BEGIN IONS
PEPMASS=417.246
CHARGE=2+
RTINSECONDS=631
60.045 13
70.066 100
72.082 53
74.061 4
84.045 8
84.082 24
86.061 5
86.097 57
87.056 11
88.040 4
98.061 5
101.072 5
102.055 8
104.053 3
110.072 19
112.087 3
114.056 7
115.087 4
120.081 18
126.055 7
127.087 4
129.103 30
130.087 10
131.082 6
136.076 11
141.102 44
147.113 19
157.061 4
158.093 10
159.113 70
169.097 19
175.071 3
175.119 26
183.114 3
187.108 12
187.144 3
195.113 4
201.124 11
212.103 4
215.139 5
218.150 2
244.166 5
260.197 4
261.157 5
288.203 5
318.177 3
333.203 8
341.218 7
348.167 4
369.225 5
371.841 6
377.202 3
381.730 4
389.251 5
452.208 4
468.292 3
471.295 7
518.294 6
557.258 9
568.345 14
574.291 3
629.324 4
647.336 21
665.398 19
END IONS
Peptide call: APPPPNLK, 99%
Modifications: none | Monoisotopic mass: 832.4807 Da | Intensity explained: 45% | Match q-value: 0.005 | From protein: Protein crumbs homolog 3 (Crb3, Q8QZT4) | Species: Mus musculus | Order not shown by the fragments: P5-N6
Annotated peaks: 147.113 y1 +K | 260.197 y2 +L | 471.295 y4 +PN | 568.345 y5 +P | 665.398 y6 +P | 333.203 y6^2 | 381.730 y7^2 +P | 169.097 b2 +AP | 129.103 y1-18 | 130.087 y1-17 | 141.102 a2 | 70.066 imm. P | 84.082 imm. K-17 | 86.097 imm. L/I | 87.056 imm. N

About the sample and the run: The sample derives from Mus musculus. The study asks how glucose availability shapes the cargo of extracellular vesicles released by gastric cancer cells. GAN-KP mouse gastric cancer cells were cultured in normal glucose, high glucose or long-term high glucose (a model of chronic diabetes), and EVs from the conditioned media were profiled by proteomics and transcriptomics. Sample details: strain: GAN-KP gastric cancer cells; material: extracellular vesicles from conditioned medium. Proteins were proteolysed with trypsin. What were the spectra measured on? Q Exactive.